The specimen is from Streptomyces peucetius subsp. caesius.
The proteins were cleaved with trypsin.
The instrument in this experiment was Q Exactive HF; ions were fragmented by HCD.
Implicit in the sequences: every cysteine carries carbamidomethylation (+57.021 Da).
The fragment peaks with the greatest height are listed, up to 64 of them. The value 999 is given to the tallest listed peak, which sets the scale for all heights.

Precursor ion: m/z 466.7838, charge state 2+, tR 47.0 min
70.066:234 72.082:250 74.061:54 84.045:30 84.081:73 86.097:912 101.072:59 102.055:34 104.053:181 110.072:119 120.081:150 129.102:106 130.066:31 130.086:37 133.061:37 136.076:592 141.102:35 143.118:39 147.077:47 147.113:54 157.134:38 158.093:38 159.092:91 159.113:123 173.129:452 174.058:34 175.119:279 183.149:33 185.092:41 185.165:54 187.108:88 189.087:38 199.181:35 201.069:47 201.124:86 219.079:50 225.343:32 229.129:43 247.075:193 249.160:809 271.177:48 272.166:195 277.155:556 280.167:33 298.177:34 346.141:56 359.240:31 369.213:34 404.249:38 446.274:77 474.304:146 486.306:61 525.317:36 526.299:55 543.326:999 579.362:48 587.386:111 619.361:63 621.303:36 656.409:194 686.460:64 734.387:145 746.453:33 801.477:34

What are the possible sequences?
YLIPSLAR
Certainty: near certain

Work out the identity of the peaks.
y5 at 543.33; imm(L/I) at 86.10; a2 at 249.16; imm(Y) at 136.08; b2 at 277.16; internal-SL-CO at 173.13; y1 at 175.12; imm(P) at 70.07; y5(2+) at 272.17; y6 at 656.41; internal-SL at 201.12; y4 at 446.27; y5-NH3 at 526.30; y2-NH3 at 229.13; internal-PS at 185.09; y1-NH3 at 158.09; y5-H2O at 525.32; internal-IPS at 298.18; internal-PSLA at 369.21; internal-IPS-H2O at 280.17; y3 at 359.24
Probable co-eluting peptide: MDVISVIR (2+, m/z 466.77): b2 at 247.08; b3 at 346.14; y4 at 474.30; y5 at 587.39; y6 at 686.46